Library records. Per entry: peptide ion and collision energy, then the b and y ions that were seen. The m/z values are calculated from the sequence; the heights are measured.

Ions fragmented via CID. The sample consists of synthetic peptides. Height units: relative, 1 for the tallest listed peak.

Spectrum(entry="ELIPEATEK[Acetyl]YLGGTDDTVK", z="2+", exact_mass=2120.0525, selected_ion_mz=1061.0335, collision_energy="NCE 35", ms2=[(462.256, 0.02, "y4"), (577.283, 0.02, "y5"), (653.350, 0.01, "b6"), (678.330, 0.01, "y6"), (735.352, 0.05, "y7"), (792.373, 0.17, "y8"), (830.409, 0.01, "b15^2+"), (883.441, 1.00, "b8"), (887.923, 0.01, "b16^2+"), (905.457, 0.09, "y9"), (939.970, 0.11, "y17^2+"), (996.512, 0.03, "y18^2+"), (1068.521, 0.05, "y10"), (1216.610, 0.06, "b10"), (1238.626, 0.05, "y11"), (1329.694, 0.08, "b11"), (1367.669, 0.03, "y12"), (1386.715, 0.03, "b12"), (1468.717, 0.05, "y13"), (1539.754, 0.04, "y14"), (1544.784, 0.01, "b14"), (1765.849, 0.07, "y16"), (1974.954, 0.01, "b18")])

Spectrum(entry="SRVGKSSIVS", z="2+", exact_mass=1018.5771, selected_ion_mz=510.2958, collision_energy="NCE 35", ms2=[(205.118, 0.12, "y2"), (244.140, 0.15, "b2"), (264.666, 0.05, "b5^2+"), (308.182, 0.05, "b6^2+"), (343.209, 0.15, "b3"), (351.698, 0.02, "b7^2+"), (388.729, 0.02, "y8^2+"), (400.230, 0.10, "b4"), (408.240, 0.32, "b8^2+"), (457.775, 1.00, "b9^2+"), (466.780, 0.20, "y9^2+"), (492.266, 0.34, "y5"), (528.325, 0.44, "b5"), (615.357, 0.22, "b6"), (620.361, 0.07, "y6"), (677.383, 0.02, "y7"), (702.389, 0.07, "b7"), (776.451, 0.05, "y8"), (815.473, 0.32, "b8")])

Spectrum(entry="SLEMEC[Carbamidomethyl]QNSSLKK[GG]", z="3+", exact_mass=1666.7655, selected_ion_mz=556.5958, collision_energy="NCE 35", ms2=[(201.123, 0.09, "b2"), (261.156, 0.03, "y1"), (330.166, 0.06, "b3"), (389.251, 0.03, "y2"), (395.725, 0.02, "y6^2+"), (459.754, 0.02, "y7^2+"), (461.206, 0.03, "b4"), (502.335, 0.03, "y3"), (539.769, 0.10, "y8^2+"), (589.367, 0.07, "y4"), (590.249, 0.05, "b5"), (604.290, 0.10, "y9^2+"), (669.811, 0.20, "y10^2+"), (676.399, 0.04, "y5"), (734.332, 1.00, "y11^2+"), (750.280, 0.02, "b6"), (790.442, 0.02, "y6")])